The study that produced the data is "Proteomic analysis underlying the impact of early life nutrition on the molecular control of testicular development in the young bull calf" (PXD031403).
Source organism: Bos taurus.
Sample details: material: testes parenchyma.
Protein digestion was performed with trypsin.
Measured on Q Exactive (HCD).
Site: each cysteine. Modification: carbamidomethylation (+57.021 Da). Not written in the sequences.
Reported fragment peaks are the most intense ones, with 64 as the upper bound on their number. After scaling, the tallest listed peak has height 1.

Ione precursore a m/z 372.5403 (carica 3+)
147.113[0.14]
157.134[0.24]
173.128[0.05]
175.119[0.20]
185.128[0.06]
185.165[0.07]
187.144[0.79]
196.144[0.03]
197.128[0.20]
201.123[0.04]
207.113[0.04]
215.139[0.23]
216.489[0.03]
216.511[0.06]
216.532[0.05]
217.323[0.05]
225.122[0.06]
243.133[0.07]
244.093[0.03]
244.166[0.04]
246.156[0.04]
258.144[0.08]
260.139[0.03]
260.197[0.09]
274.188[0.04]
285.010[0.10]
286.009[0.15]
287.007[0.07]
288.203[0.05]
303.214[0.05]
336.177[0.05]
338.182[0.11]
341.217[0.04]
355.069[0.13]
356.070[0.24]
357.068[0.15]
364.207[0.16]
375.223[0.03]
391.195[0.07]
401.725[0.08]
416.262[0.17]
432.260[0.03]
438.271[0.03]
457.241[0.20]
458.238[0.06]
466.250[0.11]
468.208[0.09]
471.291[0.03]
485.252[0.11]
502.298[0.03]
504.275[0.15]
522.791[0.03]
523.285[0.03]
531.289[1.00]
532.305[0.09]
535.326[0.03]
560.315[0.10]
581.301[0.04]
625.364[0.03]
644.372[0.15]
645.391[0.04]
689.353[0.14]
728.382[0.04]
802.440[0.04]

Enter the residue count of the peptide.
A total of 9 residues.

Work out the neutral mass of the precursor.
1114.599 Da, obtained as 3 × (m/z − 1.00728).

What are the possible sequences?
ALELEQERK
P(correct): 99%

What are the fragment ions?
mz,ion
147.113,y1
157.134,a2
185.128,b2
303.214,y2
336.177,y5-H2O++
401.725,y6++
432.260,y3
457.241,y7-H2O++
466.250,y7++
485.252,b8++
522.791,y8++
560.315,y4
689.353,y5
802.440,y6